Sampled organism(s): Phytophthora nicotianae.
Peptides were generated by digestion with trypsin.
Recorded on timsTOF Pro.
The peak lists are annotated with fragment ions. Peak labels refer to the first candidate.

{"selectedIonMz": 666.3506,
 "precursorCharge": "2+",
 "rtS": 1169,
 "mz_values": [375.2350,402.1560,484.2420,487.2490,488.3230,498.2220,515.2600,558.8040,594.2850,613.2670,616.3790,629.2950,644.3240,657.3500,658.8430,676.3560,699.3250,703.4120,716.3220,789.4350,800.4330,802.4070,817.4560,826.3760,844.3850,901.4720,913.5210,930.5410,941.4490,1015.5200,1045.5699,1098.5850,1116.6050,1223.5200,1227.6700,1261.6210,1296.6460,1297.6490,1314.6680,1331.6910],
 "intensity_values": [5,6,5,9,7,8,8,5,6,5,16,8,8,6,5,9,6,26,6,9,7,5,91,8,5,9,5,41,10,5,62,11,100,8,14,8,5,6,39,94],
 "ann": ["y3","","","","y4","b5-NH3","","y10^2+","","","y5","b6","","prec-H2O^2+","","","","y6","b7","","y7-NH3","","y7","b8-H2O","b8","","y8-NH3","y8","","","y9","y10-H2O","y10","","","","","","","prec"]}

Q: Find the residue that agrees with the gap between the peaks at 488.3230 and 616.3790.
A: They sit 128.0560 apart, and that matches glutamine (Q) (residue mass 128.0586).

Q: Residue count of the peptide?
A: The peptide has 12 residues.

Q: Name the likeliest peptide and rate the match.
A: SQADINSQLSIR, probability 99%